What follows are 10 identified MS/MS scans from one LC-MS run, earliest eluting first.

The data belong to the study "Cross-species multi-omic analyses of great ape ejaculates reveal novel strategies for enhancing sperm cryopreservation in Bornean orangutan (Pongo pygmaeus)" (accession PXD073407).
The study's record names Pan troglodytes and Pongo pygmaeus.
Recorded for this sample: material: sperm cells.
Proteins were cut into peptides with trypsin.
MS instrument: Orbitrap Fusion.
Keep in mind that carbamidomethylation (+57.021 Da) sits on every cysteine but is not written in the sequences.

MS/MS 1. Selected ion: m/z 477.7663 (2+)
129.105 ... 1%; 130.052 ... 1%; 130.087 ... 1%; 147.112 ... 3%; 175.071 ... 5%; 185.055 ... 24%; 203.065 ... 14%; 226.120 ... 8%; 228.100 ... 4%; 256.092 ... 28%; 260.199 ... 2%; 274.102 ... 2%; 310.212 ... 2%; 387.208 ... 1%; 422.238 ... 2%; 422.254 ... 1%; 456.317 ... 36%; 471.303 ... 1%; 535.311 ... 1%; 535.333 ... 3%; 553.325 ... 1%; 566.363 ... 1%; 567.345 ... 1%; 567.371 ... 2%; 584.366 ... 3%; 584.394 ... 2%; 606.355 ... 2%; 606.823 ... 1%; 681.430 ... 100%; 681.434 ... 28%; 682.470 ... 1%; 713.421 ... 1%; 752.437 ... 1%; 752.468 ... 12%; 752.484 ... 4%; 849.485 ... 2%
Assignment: DSAPQPVLK (prob. 99%)
Taxon: Pongo pygmaeus
Fragment assignments: 147.112 is y1; 260.199 is y2; 456.317 is y4; 584.366 is y5; 681.430 is y6; 752.468 is y7; 203.065 is b2; 274.102 is b3; 130.087 is y1-NH3; 567.345 is y5-NH3; 185.055 is b2-H2O; 256.092 is b3-H2O; 175.071 is a2; 226.120 is internal PQ; 310.212 is internal PVL; 422.238 is internal PQPV

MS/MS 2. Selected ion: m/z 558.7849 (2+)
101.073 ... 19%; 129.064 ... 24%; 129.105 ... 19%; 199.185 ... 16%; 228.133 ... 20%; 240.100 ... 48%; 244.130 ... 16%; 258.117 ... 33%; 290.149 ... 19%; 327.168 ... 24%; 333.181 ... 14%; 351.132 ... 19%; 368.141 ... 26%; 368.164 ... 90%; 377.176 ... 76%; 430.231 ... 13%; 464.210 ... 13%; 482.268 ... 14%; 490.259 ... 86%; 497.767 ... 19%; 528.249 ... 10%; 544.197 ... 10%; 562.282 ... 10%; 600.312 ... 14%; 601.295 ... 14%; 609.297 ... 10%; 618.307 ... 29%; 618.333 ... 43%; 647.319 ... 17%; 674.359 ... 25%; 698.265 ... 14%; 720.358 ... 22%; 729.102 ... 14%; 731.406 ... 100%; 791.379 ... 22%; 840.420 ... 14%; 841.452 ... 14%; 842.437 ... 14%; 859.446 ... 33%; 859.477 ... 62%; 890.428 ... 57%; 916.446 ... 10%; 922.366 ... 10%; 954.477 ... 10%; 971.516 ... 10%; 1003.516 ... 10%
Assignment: EQQLQISDR (prob. 99%)
Fragment assignments: 290.149 is y2; 377.176 is y3; 490.259 is y4; 731.406 is y6; 859.477 is y7; 430.231 is y7++; 600.312 is y5-H2O; 601.295 is y5-NH3; 841.452 is y7-H2O; 842.437 is y7-NH3; 240.100 is b2-H2O; 609.297 is b5-H2O

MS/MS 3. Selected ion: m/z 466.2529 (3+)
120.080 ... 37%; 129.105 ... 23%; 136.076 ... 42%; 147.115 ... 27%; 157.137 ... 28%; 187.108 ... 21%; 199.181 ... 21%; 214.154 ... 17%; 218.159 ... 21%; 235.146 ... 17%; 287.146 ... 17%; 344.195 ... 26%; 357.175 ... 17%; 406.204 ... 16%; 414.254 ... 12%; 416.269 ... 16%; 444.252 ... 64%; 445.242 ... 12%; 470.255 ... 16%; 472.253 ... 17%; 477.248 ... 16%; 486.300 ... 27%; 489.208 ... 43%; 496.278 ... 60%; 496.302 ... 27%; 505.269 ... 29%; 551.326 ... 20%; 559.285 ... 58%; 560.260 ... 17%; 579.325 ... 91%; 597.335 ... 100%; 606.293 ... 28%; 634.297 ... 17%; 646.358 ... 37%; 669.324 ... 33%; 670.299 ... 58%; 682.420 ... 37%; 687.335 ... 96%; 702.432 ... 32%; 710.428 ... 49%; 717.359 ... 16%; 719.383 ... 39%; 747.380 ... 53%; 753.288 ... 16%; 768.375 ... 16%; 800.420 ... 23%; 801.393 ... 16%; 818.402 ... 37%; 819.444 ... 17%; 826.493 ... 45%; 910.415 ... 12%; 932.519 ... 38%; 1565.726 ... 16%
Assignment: REPITLQDPEAK (prob. 90%)
Fragment assignments: 147.115 is y1; 444.252 is y4; 559.285 is y5; 687.335 is y6; 800.420 is y7; 597.335 is b5; 710.428 is b6; 477.248 is b8++; 669.324 is y6-H2O; 670.299 is y6-NH3; 579.325 is b5-H2O

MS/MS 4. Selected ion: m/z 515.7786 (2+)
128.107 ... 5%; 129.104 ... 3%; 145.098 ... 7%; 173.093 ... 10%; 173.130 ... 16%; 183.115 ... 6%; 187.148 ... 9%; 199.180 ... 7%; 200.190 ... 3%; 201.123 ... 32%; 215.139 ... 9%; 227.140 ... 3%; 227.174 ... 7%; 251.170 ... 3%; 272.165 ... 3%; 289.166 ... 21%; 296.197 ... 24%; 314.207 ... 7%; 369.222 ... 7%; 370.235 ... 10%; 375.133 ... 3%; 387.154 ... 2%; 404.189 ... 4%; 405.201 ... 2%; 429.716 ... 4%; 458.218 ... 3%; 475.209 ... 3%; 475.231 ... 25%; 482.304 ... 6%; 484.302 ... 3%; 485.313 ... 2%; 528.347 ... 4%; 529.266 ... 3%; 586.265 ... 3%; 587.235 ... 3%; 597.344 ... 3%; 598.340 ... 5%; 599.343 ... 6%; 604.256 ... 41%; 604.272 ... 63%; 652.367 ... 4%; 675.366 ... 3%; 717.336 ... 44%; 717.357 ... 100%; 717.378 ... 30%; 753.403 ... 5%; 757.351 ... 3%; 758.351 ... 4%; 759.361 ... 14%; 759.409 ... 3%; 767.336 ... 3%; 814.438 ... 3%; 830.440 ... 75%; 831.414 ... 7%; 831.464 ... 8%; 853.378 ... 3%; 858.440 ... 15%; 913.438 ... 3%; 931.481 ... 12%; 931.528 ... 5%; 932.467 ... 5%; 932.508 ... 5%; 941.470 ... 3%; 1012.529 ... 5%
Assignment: VTILEADNR (prob. 99%)
Fragment assignments: 289.166 is y2; 404.189 is y3; 475.231 is y4; 604.272 is y5; 717.357 is y6; 830.440 is y7; 931.481 is y8; 201.123 is b2; 314.207 is b3; 586.265 is y5-H2O; 587.235 is y5-NH3; 183.115 is b2-H2O; 296.197 is b3-H2O; 173.130 is a2; 199.180 is internal IL-CO; 215.139 is internal TI; 227.174 is internal IL

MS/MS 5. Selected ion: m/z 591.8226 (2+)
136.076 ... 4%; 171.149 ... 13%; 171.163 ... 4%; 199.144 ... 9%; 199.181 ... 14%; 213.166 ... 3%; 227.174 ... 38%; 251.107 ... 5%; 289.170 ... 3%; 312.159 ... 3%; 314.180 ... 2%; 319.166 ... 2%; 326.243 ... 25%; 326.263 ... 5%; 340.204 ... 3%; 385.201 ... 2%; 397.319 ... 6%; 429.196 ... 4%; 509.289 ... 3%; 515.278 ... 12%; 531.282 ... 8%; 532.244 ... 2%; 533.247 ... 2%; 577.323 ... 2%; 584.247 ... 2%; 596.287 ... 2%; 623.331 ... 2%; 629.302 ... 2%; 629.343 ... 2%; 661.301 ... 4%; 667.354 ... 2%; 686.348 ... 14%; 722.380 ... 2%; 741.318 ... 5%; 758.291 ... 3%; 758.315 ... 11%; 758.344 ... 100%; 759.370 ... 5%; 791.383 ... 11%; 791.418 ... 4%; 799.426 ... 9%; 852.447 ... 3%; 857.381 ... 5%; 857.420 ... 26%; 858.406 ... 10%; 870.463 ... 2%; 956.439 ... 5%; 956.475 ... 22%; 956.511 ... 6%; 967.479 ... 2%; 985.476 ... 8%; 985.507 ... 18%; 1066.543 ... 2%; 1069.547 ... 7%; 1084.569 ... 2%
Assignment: LLVVPENENR (prob. 90%)
Taxon: Pan troglodytes
Fragment assignments: 532.244 is y4; 661.301 is y5; 758.344 is y6; 857.420 is y7; 956.475 is y8; 1069.547 is y9; 227.174 is b2; 326.243 is b3; 741.318 is y6-NH3; 199.181 is a2; 171.149 is internal VV-CO; 199.144 is internal VV

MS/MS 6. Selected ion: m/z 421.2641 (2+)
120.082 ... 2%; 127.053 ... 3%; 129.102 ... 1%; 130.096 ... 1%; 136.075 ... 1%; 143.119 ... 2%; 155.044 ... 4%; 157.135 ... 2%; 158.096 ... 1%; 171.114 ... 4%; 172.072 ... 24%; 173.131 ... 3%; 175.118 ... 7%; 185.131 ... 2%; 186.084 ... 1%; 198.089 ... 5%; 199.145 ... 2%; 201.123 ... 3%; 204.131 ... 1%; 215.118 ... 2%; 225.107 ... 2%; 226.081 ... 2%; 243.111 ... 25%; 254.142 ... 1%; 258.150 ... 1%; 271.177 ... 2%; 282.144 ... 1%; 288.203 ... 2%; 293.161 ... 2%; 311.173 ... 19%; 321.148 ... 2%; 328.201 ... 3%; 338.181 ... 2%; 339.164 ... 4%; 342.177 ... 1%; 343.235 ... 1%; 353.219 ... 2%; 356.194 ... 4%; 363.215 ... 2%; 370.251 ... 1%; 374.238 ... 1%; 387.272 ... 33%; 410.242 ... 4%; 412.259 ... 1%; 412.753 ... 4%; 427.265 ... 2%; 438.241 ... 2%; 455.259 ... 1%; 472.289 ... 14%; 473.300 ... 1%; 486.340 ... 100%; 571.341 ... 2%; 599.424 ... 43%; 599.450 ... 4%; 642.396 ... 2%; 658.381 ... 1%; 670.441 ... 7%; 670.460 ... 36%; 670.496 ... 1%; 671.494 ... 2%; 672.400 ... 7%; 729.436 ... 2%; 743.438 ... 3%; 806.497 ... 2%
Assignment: GNALVVLR (prob. 99%)
Taxon: Pan troglodytes
Fragment assignments: 175.118 is y1; 288.203 is y2; 387.272 is y3; 486.340 is y4; 599.424 is y5; 670.460 is y6; 172.072 is b2; 243.111 is b3; 356.194 is b4; 455.259 is b5; 271.177 is y2-NH3; 155.044 is b2-NH3; 226.081 is b3-NH3; 338.181 is b4-H2O; 339.164 is b4-NH3; 427.265 is a5; 412.259 is prec-H2O++; 412.753 is prec-NH3++; 157.135 is internal AL-CO; 185.131 is internal AL; 199.145 is internal VV

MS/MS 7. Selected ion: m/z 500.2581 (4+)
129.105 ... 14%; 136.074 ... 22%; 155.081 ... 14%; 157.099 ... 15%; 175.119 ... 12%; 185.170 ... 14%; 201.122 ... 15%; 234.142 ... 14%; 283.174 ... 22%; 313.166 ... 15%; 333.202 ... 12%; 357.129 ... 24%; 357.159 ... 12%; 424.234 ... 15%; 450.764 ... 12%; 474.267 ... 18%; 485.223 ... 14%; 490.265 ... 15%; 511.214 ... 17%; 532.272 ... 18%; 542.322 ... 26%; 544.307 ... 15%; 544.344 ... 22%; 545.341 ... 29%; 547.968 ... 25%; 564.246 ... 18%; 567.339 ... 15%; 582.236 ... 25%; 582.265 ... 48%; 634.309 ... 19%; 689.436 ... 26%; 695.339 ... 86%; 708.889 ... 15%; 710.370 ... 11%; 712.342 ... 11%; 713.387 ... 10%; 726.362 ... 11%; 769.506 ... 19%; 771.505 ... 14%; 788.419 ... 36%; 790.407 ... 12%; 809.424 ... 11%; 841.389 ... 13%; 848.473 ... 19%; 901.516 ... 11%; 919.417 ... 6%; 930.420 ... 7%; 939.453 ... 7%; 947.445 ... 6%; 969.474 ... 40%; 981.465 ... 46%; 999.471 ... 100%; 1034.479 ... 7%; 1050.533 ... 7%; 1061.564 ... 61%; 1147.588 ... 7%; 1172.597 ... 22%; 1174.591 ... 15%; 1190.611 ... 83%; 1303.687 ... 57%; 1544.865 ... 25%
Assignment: SPGDPGALLEDVAHNPRPR (prob. 90%)
Fragment assignments: 175.119 is y1; 424.234 is y7++; 1061.564 is y9; 1190.611 is y10; 1303.687 is y11; 708.889 is y12++; 547.968 is y15+++; 511.214 is b6; 695.339 is b8; 1172.597 is y10-H2O; 564.246 is b7-H2O; 790.407 is b9-H2O; 1034.479 is b11-H2O; 157.099 is a2

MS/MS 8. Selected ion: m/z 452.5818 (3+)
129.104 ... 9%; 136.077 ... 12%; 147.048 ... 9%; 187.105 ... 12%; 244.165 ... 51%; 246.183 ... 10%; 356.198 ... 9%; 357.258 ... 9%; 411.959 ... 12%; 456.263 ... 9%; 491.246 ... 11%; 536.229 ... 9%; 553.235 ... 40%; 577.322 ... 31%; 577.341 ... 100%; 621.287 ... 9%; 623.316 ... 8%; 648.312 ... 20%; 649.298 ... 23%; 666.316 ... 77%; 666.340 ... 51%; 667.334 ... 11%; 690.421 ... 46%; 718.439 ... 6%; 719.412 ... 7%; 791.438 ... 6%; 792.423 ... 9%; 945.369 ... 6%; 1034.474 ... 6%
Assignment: EHATNLLGYLPK (prob. 90%)
Fragment assignments: 244.165 is y2; 577.341 is y5; 690.421 is y6; 553.235 is b5; 666.316 is b6; 648.312 is b6-H2O; 649.298 is b6-NH3; 491.246 is b9-H2O++; 136.077 is imm. Y

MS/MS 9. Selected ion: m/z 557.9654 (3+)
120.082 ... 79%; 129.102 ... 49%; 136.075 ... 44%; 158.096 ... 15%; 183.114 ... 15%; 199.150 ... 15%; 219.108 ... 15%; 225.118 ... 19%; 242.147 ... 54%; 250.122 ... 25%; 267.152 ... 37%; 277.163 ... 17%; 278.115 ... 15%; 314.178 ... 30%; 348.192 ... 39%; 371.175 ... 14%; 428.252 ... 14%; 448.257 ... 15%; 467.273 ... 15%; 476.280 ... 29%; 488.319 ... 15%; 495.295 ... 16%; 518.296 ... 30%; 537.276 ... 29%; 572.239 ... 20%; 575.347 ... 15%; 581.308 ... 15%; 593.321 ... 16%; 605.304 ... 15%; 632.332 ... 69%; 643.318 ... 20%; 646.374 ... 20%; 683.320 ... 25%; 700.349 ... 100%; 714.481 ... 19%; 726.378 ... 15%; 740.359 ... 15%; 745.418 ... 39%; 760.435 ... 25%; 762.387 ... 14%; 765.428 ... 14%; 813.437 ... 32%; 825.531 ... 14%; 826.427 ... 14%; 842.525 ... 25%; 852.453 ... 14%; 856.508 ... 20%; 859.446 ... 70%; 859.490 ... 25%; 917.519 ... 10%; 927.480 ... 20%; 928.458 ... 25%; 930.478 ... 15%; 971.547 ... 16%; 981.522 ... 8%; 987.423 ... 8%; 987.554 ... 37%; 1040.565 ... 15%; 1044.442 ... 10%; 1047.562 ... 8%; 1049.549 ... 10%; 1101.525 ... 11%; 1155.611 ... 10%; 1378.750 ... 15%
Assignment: KFFNYINLNAVSNK (prob. 99%)
Fragment assignments: 348.192 is y3; 518.296 is y5; 632.332 is y6; 745.418 is y7; 537.276 is b4; 700.349 is b5; 813.437 is b6; 927.480 is b7; 1040.565 is b8; 129.102 is y1-H2O; 683.320 is b5-NH3; 120.082 is imm. F; 136.075 is imm. Y

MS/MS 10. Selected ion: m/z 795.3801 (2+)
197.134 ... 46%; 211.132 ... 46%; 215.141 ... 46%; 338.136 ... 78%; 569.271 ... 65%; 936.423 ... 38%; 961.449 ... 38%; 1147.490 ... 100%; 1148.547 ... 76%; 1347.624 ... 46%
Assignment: EISLADAGTYYCVK (prob. 90%)
Taxon: Pan troglodytes
Fragment assignments: 569.271 is y4; 961.449 is y8; 1147.490 is y10; 1347.624 is y12; 215.141 is a2